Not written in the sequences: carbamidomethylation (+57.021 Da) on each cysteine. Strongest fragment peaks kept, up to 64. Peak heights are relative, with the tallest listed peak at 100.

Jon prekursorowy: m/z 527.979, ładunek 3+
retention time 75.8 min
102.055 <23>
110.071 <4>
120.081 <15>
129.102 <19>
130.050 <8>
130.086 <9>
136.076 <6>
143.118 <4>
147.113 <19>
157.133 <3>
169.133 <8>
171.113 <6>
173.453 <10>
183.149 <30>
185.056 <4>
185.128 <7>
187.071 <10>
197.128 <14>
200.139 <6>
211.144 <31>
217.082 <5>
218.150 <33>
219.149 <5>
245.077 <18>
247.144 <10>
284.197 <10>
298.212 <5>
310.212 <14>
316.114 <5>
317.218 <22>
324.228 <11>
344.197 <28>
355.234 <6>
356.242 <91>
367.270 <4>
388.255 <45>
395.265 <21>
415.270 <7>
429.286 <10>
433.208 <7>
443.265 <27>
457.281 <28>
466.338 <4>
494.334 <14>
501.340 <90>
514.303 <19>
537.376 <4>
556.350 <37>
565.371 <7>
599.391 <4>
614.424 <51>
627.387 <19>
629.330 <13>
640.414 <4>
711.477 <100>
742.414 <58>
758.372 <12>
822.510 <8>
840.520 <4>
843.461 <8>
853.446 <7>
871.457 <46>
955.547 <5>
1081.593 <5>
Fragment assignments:
m/z 147.113: y1 +K
m/z 218.150: y2 +A
m/z 317.218: y3 +V
m/z 388.255: y4 +A
m/z 501.340: y5 +L
m/z 614.424: y6 +L
m/z 711.477: y7 +P
m/z 356.242: y7++
m/z 840.520: y8 +E
m/z 955.547: y9 +D
m/z 211.144: b2 +LP
m/z 310.212: b3 +V
m/z 457.281: b4 +F
m/z 556.350: b5 +V
m/z 627.387: b6 +A
m/z 742.414: b7 +D
m/z 871.457: b8 +E
m/z 1081.593: b10 +PL
m/z 129.102: y1-H2O
m/z 130.086: y1-NH3
m/z 200.139: y2-H2O
m/z 822.510: y8-H2O
m/z 853.446: b8-H2O
m/z 183.149: a2
m/z 429.286: a4
m/z 599.391: a6
m/z 843.461: a8
m/z 143.118: int VA-CO
m/z 157.133: int LA-CO
m/z 169.133: int PV-CO
m/z 171.113: int VA
m/z 185.128: int LA
m/z 187.071: int AD
m/z 197.128: int PV
m/z 217.082: int DE-CO
m/z 219.149: int VF-CO
m/z 245.077: int DE
m/z 247.144: int VF
m/z 284.197: int LAV
m/z 298.212: int LLA
m/z 316.114: int ADE
m/z 324.228: int PLL
m/z 344.197: int PVF
m/z 355.234: int LAVA
m/z 395.265: int PLLA
m/z 433.208: int FVAD
m/z 443.265: int PVFV
m/z 494.334: int PLLAV
m/z 514.303: int PVFVA
m/z 565.371: int PLLAVA
m/z 629.330: int PVFVAD
m/z 102.055: immonium E
m/z 120.081: immonium F
Call: LPVFVADEPLLAVAK, 95%
Modified residues: none | Chemical formula: C76H124N16O20 | Monoisotopic mass: 1580.9178 Da | Intensity explained: 94% | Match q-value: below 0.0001 | Observed mass: 1580.915 Da

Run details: Organisms in this study: Sulfurospirillum multivorans and Sulfurospirillum cavolei NBRC 109482. Conditions of this sample: material: cells; extract: crude extract, short SDS gel cleanup. Digest: trypsin. Note that the data were acquired on Orbitrap Fusion with HCD fragmentation.